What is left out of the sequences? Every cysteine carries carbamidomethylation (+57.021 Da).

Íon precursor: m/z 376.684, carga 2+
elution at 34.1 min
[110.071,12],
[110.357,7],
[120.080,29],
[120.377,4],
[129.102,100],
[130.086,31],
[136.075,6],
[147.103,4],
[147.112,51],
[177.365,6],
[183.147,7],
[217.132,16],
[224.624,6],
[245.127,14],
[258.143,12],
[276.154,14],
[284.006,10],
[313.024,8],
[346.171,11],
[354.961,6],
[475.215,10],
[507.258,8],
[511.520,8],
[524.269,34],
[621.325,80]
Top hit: MPFTEK, probable
Calculated monoisotopic mass: 751.3575 Da; Matched intensity: 77%; Cleavages seen: 4 of 5; Order not fixed by the main ion series: F3-T4
Ion assignments: y1-H2O = 129.102 | y5 = 621.325 | y1 = 147.112 | y4 = 524.269 | y1-NH3 = 130.086 | immonium F = 120.080 | PF-CO internal = 217.132 | PF internal = 245.127 | y2 = 276.154 | y2-H2O = 258.143

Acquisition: Species sampled: Homo sapiens. For digestion, trypsin was used. Which fragmentation method? HCD.